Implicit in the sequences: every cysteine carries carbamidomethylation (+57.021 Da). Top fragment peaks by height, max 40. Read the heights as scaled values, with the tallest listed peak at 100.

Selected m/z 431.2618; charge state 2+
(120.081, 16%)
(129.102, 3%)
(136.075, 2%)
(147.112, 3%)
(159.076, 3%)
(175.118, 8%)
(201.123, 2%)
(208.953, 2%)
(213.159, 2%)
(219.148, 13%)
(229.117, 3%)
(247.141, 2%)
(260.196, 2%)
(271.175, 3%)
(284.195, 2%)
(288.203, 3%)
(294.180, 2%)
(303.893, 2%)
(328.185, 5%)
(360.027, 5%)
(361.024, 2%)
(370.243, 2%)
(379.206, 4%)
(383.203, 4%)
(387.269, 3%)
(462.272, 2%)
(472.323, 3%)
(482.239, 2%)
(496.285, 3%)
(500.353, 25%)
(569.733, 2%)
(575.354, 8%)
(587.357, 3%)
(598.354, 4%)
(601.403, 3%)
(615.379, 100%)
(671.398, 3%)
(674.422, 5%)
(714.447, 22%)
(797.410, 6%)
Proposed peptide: FVDLVLR
P(correct): 0.99
Modified residues: none
Calculated mass: 860.5120 Da
Precursor error: -3.4 ppm
Intensity explained: 74%
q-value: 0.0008
Order not shown by the fragments: none
Marked peaks:
175.118 → y1
288.203 → y2
387.269 → y3
500.353 → y4
615.379 → y5
714.447 → y6
247.141 → b2
271.175 → y2-NH3
370.243 → y3-NH3
598.354 → y5-NH3
219.148 → a2
201.123 → internal DL-CO
213.159 → internal LV
229.117 → internal DL
328.185 → internal VDL
120.081 → Imm-F

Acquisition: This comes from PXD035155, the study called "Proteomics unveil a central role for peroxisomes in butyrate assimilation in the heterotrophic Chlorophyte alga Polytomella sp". Origin (species): Polytomella sp. SAG 198.80. Digestion of the proteins employed trypsin. MS instrument: Q Exactive HF.